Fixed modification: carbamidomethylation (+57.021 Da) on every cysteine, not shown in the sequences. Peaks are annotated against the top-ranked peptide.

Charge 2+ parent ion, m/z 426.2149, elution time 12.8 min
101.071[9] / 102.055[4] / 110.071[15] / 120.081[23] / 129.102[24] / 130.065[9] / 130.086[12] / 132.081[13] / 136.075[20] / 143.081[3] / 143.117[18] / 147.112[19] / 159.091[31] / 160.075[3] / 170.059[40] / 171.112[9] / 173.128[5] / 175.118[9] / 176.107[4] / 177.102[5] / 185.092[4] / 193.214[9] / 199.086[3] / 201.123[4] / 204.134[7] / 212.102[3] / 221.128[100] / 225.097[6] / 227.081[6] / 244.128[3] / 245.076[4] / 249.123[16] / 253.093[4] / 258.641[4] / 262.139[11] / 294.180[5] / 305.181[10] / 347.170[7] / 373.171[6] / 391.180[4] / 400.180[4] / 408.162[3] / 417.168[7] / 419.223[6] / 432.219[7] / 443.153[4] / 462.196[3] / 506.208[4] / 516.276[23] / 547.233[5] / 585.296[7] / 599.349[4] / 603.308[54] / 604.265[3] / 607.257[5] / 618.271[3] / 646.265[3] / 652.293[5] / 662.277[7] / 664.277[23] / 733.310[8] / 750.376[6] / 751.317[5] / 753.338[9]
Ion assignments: 221.128 = a2 | 603.308 = y6 | 129.102 = y1-H2O | 516.276 = y5 | 120.081 = immonium F | 147.112 = y1 | 249.123 = b2 | 130.086 = y1-NH3 | 305.181 = y3 | 585.296 = y6-H2O | 204.134 = y2 | 750.376 = y7 | 419.223 = y4 | 258.641 = y5^2 | 400.180 = internal-SPNT | 185.092 = internal-SP | 212.102 = internal-PN
Rank 1: TFSPNTGK, probability 99%
Elemental formula: C37H58N10O13
Monoisotopic mass: 850.4185 Da
Cleavages seen: 7 of 7
Protein: Non-selective voltage-gated ion channel VDAC2 (VDAC2, P45880)
Organism: Homo sapiens
Residues the ladder does not order: none

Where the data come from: The specimen is from Homo sapiens. Sample details: material: saliva; clinical group: healthy; fraction: 6. Frag. method: HCD.